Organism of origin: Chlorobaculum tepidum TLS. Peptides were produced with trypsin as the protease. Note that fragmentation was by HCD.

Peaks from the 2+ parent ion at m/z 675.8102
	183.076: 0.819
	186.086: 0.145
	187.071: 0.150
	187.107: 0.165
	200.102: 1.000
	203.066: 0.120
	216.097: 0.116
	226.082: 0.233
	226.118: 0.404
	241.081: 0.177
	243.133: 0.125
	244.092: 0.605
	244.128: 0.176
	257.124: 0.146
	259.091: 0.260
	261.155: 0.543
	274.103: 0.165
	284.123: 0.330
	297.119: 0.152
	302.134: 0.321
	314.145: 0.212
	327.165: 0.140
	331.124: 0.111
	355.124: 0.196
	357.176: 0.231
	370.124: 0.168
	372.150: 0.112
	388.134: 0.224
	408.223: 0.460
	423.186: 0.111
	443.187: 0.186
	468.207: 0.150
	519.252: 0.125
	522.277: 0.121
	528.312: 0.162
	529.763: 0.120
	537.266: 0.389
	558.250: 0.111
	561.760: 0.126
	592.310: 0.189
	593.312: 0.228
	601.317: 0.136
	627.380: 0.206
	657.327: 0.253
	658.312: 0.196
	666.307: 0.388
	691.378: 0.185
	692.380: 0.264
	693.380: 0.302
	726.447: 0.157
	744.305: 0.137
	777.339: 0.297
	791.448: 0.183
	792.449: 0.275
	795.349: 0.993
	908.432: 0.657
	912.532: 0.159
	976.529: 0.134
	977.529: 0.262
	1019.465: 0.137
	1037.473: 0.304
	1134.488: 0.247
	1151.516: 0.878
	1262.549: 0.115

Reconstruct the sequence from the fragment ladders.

Since the precursor at m/z 675.8102 has charge 2+, its neutral mass is 1349.606 Da.

From the C-terminus, the y series, with water plus one proton (19.018) as its origin:
y2 261.155: +242.137 = a mass that would fit E + L/I, or K + N
y3 408.223: +147.068 = F
y4 537.266: +129.043 = E
y5 666.307: +129.041 = E
y6 795.349: +129.042 = E
y7 908.432: +113.083 = L/I
y8 1037.473: +129.041 = E
y9 1151.516: +114.043 = N
Step from the final y ion to the whole peptide (MH+): 199.10 = a mass that would fit A + Q

In the b series, reading runs from the N-terminus and begins at a proton (1.007):
b2 200.102: +199.095 = a mass that would fit A + Q
b3 314.145: +114.043 = N
b4 443.187: +129.042 = E

Together the steps give {199.095}NELEEEF{242.137}, with each open stretch written as its mass. Mass does not tell L from I, so L stands for either.

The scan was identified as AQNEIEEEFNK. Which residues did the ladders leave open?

Gap 199.095 -> AQ (199.096)
Gap 242.137 -> NK (242.138)
Calculated mass 1349.610 Da; observed 1349.606 Da.

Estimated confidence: 99%
Peak identities:
| m/z | ion |
|---|---|
| 183.076 | b2-NH3 |
| 200.102 | b2 |
| 216.097 | internal NE-CO |
| 226.082 | internal NE-H2O |
| 241.081 | internal EE-H2O |
| 243.133 | internal EI |
| 244.092 | internal NE |
| 244.128 | y2-NH3 |
| 259.091 | internal EE |
| 261.155 | y2 |
| 297.119 | b3-NH3 |
| 314.145 | b3 |
| 357.176 | internal NEI |
| 370.124 | internal EEE-H2O |
| 372.150 | internal QNE |
| 388.134 | internal EEE |
| 408.223 | y3 |
| 443.187 | b4 |
| 519.252 | y4-H2O |
| 537.266 | y4 |
| 666.307 | y5 |
| 777.339 | y6-H2O |
| 795.349 | y6 |
| 908.432 | y7 |
| 1019.465 | y8-H2O |
| 1037.473 | y8 |
| 1134.488 | y9-NH3 |
| 1151.516 | y9 |
| 1262.549 | y10-NH3 |
Probable second peptide in the scan: VSDAGQVVAM[+15.9949]QVK, charge 2, m/z 674.35; its peaks: b2 187.107, b3 302.134, b6 558.250, y5 592.310, y6 691.378